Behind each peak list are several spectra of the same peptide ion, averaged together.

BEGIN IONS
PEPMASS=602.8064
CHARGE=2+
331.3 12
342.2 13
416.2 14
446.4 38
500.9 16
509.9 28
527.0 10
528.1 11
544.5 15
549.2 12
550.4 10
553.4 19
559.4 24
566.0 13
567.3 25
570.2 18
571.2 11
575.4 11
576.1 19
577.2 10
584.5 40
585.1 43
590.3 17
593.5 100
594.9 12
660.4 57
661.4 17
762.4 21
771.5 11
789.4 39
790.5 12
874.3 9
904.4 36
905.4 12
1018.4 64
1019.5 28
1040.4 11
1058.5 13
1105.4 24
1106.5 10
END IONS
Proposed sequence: VSNDETIDAIK
Probability: 99%
Next best: -
Modifications: none
Fragment matches: [(331.3, "y3"), (416.2, "b4"), (446.4, "y4"), (509.9, "y9²⁺"), (528.1, "b5-NH3"), (553.4, "y10²⁺"), (559.4, "y5"), (593.5, "precursor-H2O²⁺"), (660.4, "y6"), (661.4, "y6 iso1"), (771.5, "y7-H2O"), (789.4, "y7"), (790.5, "y7 iso1"), (874.3, "b8"), (904.4, "y8"), (905.4, "y8 iso1"), (1018.4, "y9"), (1019.5, "y9 iso1"), (1040.4, "b10-H2O"), (1058.5, "b10"), (1105.4, "y10"), (1106.5, "y10 iso1")]

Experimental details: Derived from Schizosaccharomyces pombe. The technique used to fragment the peptides was CID. MS2 resolution: low (0.5 m/z tolerance).